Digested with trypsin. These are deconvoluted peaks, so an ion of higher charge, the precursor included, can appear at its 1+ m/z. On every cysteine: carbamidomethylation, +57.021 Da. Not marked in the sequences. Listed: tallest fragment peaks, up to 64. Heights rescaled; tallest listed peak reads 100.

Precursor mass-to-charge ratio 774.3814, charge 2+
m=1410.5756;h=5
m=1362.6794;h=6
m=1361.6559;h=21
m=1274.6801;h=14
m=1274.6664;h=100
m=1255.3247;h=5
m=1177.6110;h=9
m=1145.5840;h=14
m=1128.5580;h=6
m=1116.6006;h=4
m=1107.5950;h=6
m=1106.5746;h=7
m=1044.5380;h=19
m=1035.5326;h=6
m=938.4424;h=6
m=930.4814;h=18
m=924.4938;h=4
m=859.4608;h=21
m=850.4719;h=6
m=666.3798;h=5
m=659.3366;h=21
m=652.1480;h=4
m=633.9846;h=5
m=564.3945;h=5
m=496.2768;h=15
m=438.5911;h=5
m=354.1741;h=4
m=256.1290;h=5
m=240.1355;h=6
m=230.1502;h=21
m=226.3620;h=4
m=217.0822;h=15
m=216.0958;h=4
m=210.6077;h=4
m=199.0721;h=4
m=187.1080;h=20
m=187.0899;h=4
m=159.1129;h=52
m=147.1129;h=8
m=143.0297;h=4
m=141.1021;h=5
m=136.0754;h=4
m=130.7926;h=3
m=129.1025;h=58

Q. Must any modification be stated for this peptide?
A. Negative.

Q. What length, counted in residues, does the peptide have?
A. Length: 14 residues.

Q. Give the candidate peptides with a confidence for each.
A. SVSETNASIYTTFK, probability 99%

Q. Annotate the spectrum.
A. 147.1129 y1, 496.2768 y4, 659.3366 y5, 859.4608 y7, 1044.5380 y9, 1145.5840 y10, 1361.6559 y12, 187.1080 b2, 129.1025 y1-H2O, 1128.5580 y10-NH3, 256.1290 b3-H2O, 159.1129 a2, 136.0754 Y immonium

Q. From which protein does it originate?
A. Uncharacterized protein LOC113502899 isoform X1 (LOC113502899, A0A7E5WI57, Trichoplusia ni), residues 1712 to 1725.